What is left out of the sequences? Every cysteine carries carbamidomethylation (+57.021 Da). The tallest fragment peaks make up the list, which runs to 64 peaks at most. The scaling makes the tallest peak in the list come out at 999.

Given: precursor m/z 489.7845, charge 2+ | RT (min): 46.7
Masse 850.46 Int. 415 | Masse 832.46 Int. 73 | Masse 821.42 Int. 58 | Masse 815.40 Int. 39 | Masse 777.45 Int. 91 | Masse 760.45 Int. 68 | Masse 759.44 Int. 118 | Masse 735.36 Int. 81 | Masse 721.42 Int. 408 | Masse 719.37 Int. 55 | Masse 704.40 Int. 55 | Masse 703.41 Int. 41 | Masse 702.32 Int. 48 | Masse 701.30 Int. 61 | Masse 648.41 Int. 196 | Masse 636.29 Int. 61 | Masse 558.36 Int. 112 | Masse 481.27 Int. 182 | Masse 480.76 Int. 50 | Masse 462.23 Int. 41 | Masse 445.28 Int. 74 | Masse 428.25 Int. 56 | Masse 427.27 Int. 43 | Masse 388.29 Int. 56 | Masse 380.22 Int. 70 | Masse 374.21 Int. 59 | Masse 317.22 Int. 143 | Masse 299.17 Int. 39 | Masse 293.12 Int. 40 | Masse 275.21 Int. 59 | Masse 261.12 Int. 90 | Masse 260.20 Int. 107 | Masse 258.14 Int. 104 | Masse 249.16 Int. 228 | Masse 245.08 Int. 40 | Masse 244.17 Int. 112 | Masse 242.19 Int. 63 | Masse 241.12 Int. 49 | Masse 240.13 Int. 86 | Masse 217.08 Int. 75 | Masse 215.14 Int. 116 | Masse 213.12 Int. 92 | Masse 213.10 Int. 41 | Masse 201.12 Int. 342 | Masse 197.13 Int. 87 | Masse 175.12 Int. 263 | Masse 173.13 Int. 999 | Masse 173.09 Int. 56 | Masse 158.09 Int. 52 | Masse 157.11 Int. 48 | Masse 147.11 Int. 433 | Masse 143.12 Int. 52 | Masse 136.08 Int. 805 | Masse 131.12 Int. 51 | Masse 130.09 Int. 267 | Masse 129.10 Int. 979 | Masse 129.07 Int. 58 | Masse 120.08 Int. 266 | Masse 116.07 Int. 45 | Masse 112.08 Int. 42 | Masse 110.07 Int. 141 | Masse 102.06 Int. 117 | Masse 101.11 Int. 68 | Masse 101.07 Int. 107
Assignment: KEYIQGLK (confidence 0.99)
Chemical formula: C45H75N11O13
Theoretical neutral mass: 977.5546 Da
Share of listed intensity explained: 52%
Bond coverage: 7 of 7
Protein: All-trans-retinol 13,14-reductase (Retsat, Q64FW2)
Protein positions: 173-180
Species: Mus musculus
Precursor neutral mass: 977.554 Da
Order not shown by the fragments: none
Interpreted peaks:
Masse 850.46 Int. 415 (y7+) | Masse 832.46 Int. 73 (b7+) | Masse 821.42 Int. 58 (unknown) | Masse 815.40 Int. 39 (unknown) | Masse 777.45 Int. 91 (unknown) | Masse 760.45 Int. 68 (unknown) | Masse 759.44 Int. 118 (unknown) | Masse 735.36 Int. 81 (unknown) | Masse 721.42 Int. 408 (y6+) | Masse 719.37 Int. 55 (b6+) | Masse 704.40 Int. 55 (y6-NH3+) | Masse 703.41 Int. 41 (unknown) | Masse 702.32 Int. 48 (unknown) | Masse 701.30 Int. 61 (unknown) | Masse 648.41 Int. 196 (unknown) | Masse 636.29 Int. 61 (unknown) | Masse 558.36 Int. 112 (y5+) | Masse 481.27 Int. 182 (p-NH3++) | Masse 480.76 Int. 50 (unknown) | Masse 462.23 Int. 41 (unknown) | Masse 445.28 Int. 74 (y4+) | Masse 428.25 Int. 56 (y4-NH3+) | Masse 427.27 Int. 43 (y4-H2O+) | Masse 388.29 Int. 56 (unknown) | Masse 380.22 Int. 70 (unknown) | Masse 374.21 Int. 59 (unknown) | Masse 317.22 Int. 143 (y3+) | Masse 299.17 Int. 39 (IQG internal) | Masse 293.12 Int. 40 (unknown) | Masse 275.21 Int. 59 (unknown) | Masse 261.12 Int. 90 (unknown) | Masse 260.20 Int. 107 (y2+) | Masse 258.14 Int. 104 (b2+) | Masse 249.16 Int. 228 (unknown) | Masse 245.08 Int. 40 (unknown) | Masse 244.17 Int. 112 (unknown) | Masse 242.19 Int. 63 (y2-H2O+) | Masse 241.12 Int. 49 (b2-NH3+) | Masse 240.13 Int. 86 (b2-H2O+) | Masse 217.08 Int. 75 (unknown) | Masse 215.14 Int. 116 (unknown) | Masse 213.12 Int. 92 (unknown) | Masse 213.10 Int. 41 (unknown) | Masse 201.12 Int. 342 (unknown) | Masse 197.13 Int. 87 (unknown) | Masse 175.12 Int. 263 (unknown) | Masse 173.13 Int. 999 (unknown) | Masse 173.09 Int. 56 (unknown) | Masse 158.09 Int. 52 (unknown) | Masse 157.11 Int. 48 (unknown) | Masse 147.11 Int. 433 (y1+) | Masse 143.12 Int. 52 (unknown) | Masse 136.08 Int. 805 (immonium Y) | Masse 131.12 Int. 51 (unknown) | Masse 130.09 Int. 267 (y1-NH3+) | Masse 129.10 Int. 979 (y1-H2O+) | Masse 129.07 Int. 58 (unknown) | Masse 120.08 Int. 266 (unknown) | Masse 116.07 Int. 45 (unknown) | Masse 112.08 Int. 42 (unknown) | Masse 110.07 Int. 141 (unknown) | Masse 102.06 Int. 117 (immonium E) | Masse 101.11 Int. 68 (a1+) | Masse 101.07 Int. 107 (immonium Q)

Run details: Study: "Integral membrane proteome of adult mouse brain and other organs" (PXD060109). The sample derives from Mus musculus. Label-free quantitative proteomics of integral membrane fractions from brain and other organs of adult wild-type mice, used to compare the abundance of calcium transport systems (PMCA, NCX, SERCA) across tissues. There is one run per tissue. Conditions of this sample: genotype: wild type; material: kidney; extract: integral membrane fraction (carbonate-extracted); time: adult. The digest was prepared with trypsin.